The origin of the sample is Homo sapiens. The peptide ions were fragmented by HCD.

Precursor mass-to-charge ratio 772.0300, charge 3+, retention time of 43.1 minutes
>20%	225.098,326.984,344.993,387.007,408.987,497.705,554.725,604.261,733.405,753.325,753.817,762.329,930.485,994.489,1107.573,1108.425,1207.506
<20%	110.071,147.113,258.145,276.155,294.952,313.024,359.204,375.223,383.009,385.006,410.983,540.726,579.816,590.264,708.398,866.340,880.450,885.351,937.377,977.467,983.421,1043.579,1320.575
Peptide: SHPHYDEAGNVLNM[Oxidation]GTSIVEK (very high)
Modifications: oxidation on M14; Chemical formula: C98H152N28O35S; Precursor error: -0.6 ppm; Intensity explained: 58%; Cleavages seen: 12 of 20; From protein: Beta,beta-carotene 15,15'-dioxygenase (BCO1, Q9HAY6)
Peak labels:
147.113 y1
276.155 y2
375.223 y3
733.405 y7
880.450 y8
994.489 y9
1107.573 y10
225.098 b2
866.340 b7
937.377 b8
497.705 b9++
1108.425 b10
554.725 b10++
1207.506 b11
604.261 b11++
1320.575 b12
258.145 y2-H2O
930.485 y9-CH4SO
977.467 y9-NH3
110.071 imm H